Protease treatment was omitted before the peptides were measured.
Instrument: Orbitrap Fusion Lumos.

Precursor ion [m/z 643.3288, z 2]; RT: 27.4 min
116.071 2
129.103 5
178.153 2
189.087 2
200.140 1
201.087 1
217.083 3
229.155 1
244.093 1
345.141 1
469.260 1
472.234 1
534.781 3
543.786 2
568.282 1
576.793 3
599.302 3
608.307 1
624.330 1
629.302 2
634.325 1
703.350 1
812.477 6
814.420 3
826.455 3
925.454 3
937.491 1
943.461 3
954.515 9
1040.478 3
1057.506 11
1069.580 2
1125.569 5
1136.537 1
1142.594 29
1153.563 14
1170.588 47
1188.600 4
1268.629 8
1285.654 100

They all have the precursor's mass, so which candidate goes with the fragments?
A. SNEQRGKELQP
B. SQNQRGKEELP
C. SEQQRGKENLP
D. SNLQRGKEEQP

SEQQRGKENLP, labeled C. Count of matched b and y ions: 2 for A, 4 for B, 10 for C and 2 for D.

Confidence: 0.99
Interpreted peaks: precursor 1285.654, b10 1170.588, a10 1142.594, b10-17 1153.563, b9 1057.506, b10-18^2+ 576.793, b8 943.461, b2 217.083, b8-18 925.454, b7 814.420, b9-17 1040.478, y9 1069.580, y1 116.071, b5 629.302, a2 189.087, b3 345.141, y2 229.155, precursor-18^2+ 634.325